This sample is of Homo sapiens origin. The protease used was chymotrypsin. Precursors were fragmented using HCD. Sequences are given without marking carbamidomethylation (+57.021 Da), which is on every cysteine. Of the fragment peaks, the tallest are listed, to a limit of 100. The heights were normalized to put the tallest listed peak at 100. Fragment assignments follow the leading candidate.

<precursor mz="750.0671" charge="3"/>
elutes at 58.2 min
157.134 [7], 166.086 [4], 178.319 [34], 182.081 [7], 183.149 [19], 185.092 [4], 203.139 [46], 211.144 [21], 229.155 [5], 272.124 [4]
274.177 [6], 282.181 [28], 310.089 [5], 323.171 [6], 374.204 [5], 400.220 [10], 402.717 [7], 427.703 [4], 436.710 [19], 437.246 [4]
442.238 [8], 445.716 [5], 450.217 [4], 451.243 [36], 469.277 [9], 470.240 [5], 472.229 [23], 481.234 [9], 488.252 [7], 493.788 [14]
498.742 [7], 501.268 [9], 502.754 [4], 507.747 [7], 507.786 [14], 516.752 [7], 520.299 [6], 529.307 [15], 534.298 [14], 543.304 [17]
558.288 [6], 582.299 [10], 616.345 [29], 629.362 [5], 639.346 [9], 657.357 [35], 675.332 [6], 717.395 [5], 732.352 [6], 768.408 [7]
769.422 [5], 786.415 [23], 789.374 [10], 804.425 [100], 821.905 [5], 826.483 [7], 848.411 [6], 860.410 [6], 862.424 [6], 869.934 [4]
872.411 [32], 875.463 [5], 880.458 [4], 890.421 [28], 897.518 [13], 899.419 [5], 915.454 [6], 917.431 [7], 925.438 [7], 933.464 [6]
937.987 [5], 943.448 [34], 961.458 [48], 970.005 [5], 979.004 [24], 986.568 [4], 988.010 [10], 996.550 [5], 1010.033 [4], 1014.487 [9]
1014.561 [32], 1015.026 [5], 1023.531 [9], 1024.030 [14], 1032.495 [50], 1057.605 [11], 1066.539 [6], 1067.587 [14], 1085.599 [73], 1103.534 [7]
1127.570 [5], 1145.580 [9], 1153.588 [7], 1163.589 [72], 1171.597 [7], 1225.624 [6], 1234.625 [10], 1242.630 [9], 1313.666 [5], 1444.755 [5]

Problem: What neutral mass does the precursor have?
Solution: 2247.179 Da. Working: subtract the proton mass 1.00728 from the m/z, then multiply by 3.

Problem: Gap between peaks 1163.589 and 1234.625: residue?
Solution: The gap is 71.036, which matches alanine (A), residue mass 71.037.

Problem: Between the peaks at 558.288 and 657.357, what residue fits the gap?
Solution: Subtraction gives 99.069, which matches the residue mass of valine (V) (99.068).

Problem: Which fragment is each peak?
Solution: y2 +AL at 203.14, y3 +A at 274.18, y12 at 1066.54, y13 +P at 1163.59, y13^2 at 582.30, y14 +A at 1234.63, y16 +PL at 1444.76, b4 at 374.20, b6 +PS at 558.29, b7 +V at 657.36, b8 +F at 804.43, b8^2 at 402.72, b9^2 +P at 451.24, b10 +L at 1014.56, b10^2 at 507.79, b11 +A at 1085.60, b11^2 at 543.30, b18^2 at 880.46, b21^2 +GGT at 988.01, b22^2 +A at 1023.53, y13-H2O at 1145.58, b7-H2O at 639.35, b9-H2O^2 at 442.24, b10-H2O at 996.55, b11-H2O at 1067.59, b11-H2O^2 at 534.30, b21-H2O^2 at 979.00, a7 at 629.36, a10 at 986.57, a11 at 1057.61, internal PL-CO at 183.15, internal PS at 185.09, internal PL at 211.14, internal PSS at 272.12, internal PLA at 282.18, internal PSSK at 400.22, b22^2 isotope at 1024.03

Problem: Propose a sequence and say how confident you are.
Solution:
#1 STKGPSVFPLAPSSKSTSGGTAAL | 99%